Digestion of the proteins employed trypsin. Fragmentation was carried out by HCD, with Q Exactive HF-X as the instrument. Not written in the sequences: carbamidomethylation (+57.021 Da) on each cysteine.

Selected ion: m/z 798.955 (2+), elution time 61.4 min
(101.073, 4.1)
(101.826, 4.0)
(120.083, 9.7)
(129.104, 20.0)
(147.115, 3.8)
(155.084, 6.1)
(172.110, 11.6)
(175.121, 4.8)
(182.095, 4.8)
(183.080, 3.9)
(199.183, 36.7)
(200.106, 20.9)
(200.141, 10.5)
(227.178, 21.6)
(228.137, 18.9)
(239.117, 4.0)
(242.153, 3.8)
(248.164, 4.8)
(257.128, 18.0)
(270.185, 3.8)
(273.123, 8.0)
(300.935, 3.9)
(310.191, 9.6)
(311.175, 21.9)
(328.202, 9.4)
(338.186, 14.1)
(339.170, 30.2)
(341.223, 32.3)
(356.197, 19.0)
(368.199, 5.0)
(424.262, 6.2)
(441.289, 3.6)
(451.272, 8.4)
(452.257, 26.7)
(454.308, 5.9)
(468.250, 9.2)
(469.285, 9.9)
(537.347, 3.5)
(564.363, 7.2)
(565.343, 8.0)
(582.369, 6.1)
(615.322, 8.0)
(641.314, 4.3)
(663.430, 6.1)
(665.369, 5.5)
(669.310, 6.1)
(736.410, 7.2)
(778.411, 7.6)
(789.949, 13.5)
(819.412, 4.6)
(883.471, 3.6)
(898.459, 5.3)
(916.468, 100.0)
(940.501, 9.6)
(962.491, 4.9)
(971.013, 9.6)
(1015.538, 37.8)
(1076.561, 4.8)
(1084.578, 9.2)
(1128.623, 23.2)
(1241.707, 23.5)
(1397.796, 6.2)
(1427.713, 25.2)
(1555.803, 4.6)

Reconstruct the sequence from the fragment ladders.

Precursor (2+) at m/z 798.955: neutral mass 1595.895 Da.

y series, C-terminal end first, starting from the mass of water plus a proton (19.018):
y1 147.115: +128.097 = K
y2 248.164: +101.049 = T
y4 468.250: +220.086 = maybe G + Y; order not shown
y5 615.322: +147.072 = F
y7 819.412: +204.090 = maybe F + G; order not shown
y8 916.468: +97.056 = P
y9 1015.538: +99.070 = V
y10 1128.623: +113.085 = L/I
y11 1241.707: +113.084 = L/I
y(n) 1397.796: +156.089 = maybe R, or G + V; order not shown
From the last y ion to the whole peptide (MH+): 199.11 = maybe A + Q; order not shown

Series: b; read from: N-terminus; start: a proton (1.007):
b2 200.106: +199.099 = maybe A + Q; order not shown
b3 257.128: +57.022 = G
b4 356.197: +99.069 = V
b5 469.285: +113.088 = L/I
b6 582.369: +113.084 = L/I

The steps fix <gap 199.099>GVLLVP<gap 204.090>F<gap 220.086>TK, where a mass stands for residues that they leave open. Any L could be I.

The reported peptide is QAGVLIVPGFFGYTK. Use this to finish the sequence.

QA weighs 199.096, for the gap of 199.099.
GF weighs 204.090, for the gap of 204.090.
GY weighs 220.085, for the gap of 220.086.
The peptide's calculated mass is 1595.871 Da.

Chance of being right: 0.99
Ions assigned: 147.115 -> y1, 248.164 -> y2, 468.250 -> y4, 615.322 -> y5, 819.412 -> y7, 916.468 -> y8, 1015.538 -> y9, 1128.623 -> y10, 1241.707 -> y11, 1397.796 -> y13, 200.106 -> b2, 257.128 -> b3, 356.197 -> b4, 469.285 -> b5, 582.369 -> b6, 129.104 -> y1-H2O, 898.459 -> y8-H2O, 182.095 -> b2-H2O, 183.080 -> b2-NH3, 239.117 -> b3-H2O, 338.186 -> b4-H2O, 339.170 -> b4-NH3, 451.272 -> b5-H2O, 452.257 -> b5-NH3, 564.363 -> b6-H2O, 565.343 -> b6-NH3, 663.430 -> b7-H2O, 101.073 -> a1, 172.110 -> a2, 328.202 -> a4, 441.289 -> a5, 789.949 -> prec-H2O^2, 155.084 -> int. PG, 199.183 -> int. LI-CO, 227.178 -> int. LI, 228.137 -> int. AGV, 270.185 -> int. GVL, 341.223 -> int. AGVL, 669.310 -> int. PGFFGY, 120.083 -> immonium F